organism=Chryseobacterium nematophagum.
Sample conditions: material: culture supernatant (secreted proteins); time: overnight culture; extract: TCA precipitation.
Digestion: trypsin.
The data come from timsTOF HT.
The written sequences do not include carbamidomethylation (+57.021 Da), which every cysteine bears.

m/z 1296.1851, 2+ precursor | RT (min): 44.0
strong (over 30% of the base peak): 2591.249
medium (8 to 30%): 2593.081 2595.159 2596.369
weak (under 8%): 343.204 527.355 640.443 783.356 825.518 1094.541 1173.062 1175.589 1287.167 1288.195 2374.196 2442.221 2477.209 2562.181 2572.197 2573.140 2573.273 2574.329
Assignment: LKSVVLGQPNSMGSVPTLAESYDAK
How sure: 90%
PTMs: none
Elemental formula: C113H187N29O38S
Error: +9.4 ppm
Explained intensity: 12%
Backbone bonds with an ion: 7 of 24
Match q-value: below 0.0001
Measured neutral mass: 2590.356 Da
Explained peaks: 527.355 b5; 640.443 b6; 783.356 y7; 825.518 b8; 1094.541 y10; 1175.589 y23 2+; 1287.167 parent-H2O 2+; 2374.196 b23